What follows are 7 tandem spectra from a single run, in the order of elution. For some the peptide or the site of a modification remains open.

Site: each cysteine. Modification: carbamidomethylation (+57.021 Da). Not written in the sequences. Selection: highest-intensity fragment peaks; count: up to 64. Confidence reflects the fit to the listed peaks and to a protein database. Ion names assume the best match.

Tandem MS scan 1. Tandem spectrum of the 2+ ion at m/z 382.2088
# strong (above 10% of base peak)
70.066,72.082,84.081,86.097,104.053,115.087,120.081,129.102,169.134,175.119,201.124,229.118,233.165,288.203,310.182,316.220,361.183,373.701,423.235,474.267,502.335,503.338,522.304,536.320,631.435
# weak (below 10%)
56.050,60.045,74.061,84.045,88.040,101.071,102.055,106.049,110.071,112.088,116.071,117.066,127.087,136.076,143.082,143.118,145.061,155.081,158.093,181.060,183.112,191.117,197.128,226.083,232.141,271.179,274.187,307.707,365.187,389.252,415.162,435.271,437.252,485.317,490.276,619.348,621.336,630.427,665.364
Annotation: {"175.119": "y1 +R", "423.235": "y3 +TF", "522.304": "y4 +V", "310.182": "y5(2+) +P", "145.061": "b2 +SG", "158.093": "y1-NH3", "60.045": "a1", "117.066": "a2", "70.066": "imm. P", "72.082": "imm. V", "74.061": "imm. T", "112.088": "imm. R-NH3", "120.081": "imm. F"}
Leading candidate: SGPVTFR
Reliability: 0.50
Other contenders: AAFIEGR (confidence 0.10); something else (confidence 0.40)

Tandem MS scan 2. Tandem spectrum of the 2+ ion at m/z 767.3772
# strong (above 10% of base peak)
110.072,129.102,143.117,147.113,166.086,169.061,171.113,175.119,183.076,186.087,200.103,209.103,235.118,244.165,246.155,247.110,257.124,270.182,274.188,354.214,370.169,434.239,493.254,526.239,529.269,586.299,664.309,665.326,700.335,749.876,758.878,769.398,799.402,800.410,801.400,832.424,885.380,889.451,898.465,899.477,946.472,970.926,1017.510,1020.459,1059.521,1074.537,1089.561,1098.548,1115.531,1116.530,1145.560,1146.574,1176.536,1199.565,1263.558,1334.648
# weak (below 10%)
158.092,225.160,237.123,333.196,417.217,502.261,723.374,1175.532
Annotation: none
Leading candidate: unknown
Seems to contain ions of: AQSTAGAGGGGGGGITWK (2+), giving y1 147.113, b2 200.103, y3 434.239, y10 889.451, y11 946.472, y12 1017.510, y13 1074.537

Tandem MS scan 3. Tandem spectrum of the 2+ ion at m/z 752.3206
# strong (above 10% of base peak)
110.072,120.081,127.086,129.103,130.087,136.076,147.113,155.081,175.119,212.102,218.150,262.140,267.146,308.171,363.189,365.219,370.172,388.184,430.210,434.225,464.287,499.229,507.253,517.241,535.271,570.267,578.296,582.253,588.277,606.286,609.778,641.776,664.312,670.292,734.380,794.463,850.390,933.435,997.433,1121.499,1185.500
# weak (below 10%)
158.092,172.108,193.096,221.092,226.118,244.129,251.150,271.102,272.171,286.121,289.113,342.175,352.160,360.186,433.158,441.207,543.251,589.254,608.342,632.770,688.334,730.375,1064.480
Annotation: none
Leading candidate: no confident match

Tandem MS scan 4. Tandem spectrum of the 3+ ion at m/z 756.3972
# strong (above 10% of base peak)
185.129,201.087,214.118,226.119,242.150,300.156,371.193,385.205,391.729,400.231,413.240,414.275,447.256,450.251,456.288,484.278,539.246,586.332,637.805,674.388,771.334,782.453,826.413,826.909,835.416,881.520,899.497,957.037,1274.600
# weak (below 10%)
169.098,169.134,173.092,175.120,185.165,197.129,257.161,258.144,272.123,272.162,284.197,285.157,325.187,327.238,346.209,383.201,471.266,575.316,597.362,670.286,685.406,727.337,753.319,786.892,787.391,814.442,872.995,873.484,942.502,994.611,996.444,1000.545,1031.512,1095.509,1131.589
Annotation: none
Leading candidate: not identified
Seems to contain ions of: AEVIAIPPGTADMTPQVQTAQK (3+), giving b2 201.087, b3 300.156, y3 346.209, b4 413.240, y4 447.256, b5 484.278, y5 575.316, b6 597.362, y6 674.388, y8 899.497, y9 1000.545, y10 1131.589

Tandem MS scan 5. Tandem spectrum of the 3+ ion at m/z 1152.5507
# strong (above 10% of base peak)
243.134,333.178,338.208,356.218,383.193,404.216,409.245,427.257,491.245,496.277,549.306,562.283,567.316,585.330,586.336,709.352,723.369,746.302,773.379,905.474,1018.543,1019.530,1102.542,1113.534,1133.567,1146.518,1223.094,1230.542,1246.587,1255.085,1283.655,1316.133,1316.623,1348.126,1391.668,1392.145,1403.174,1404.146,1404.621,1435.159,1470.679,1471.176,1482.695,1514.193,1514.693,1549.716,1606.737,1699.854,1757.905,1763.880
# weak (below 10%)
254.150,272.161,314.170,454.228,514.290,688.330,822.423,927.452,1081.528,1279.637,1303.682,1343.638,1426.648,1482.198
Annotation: none
Leading candidate: no peptide assigned

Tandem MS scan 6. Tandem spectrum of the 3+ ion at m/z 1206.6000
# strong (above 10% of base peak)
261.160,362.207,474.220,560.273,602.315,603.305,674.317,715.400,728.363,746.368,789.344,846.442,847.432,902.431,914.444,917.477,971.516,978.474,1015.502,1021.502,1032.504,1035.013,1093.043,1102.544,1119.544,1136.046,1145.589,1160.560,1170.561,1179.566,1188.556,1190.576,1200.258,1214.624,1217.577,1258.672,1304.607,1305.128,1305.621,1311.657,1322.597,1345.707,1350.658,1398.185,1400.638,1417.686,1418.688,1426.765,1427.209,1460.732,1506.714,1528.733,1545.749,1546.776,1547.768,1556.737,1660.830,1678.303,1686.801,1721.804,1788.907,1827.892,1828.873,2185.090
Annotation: none
Leading candidate: unidentified

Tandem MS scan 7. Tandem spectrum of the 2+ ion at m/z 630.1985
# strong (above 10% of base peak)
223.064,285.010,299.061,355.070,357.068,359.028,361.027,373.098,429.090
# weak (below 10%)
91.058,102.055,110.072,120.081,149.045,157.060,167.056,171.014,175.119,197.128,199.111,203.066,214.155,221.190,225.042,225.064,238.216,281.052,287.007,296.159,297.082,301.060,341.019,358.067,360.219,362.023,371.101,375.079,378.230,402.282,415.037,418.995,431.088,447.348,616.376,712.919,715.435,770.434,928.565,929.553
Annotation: none
Leading candidate: no peptide assigned

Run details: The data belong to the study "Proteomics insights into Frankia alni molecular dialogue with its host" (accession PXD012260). The sample was taken from Frankia alni ACN14a. Proteins briefly run into SDS-PAGE, excised as a single band, trypsin-digested; peptides analysed by nanoLC-MS/MS on a Q Exactive HF. Enzymatic digestion was performed using trypsin.